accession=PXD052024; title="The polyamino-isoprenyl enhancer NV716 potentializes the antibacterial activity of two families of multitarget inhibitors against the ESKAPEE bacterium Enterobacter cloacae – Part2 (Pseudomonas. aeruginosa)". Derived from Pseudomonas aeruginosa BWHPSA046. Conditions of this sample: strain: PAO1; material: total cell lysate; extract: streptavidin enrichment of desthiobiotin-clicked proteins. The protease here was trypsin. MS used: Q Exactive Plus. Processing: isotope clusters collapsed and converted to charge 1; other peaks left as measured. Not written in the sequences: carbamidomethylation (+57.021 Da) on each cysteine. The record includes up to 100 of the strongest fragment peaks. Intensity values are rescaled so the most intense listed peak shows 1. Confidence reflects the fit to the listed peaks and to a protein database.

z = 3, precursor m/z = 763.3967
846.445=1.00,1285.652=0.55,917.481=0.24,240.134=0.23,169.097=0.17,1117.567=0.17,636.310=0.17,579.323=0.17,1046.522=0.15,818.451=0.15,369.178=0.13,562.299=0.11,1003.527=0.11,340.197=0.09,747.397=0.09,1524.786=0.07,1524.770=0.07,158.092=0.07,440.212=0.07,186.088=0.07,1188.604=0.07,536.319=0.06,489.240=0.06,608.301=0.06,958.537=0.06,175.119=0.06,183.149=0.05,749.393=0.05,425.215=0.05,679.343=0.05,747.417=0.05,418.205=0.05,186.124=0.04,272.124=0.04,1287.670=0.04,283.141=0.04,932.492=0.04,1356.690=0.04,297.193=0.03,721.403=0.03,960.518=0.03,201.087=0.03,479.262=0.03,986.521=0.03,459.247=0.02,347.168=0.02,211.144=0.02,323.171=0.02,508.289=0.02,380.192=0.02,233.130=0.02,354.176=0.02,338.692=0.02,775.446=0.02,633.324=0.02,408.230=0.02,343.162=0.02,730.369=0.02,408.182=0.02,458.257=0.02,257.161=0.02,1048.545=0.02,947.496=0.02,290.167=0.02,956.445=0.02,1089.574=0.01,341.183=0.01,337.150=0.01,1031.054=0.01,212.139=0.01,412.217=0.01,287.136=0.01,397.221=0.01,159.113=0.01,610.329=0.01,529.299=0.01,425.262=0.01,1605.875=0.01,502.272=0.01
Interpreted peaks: no ion series assigned
Candidate: no peptide assigned
Observed mass: 2287.168 Da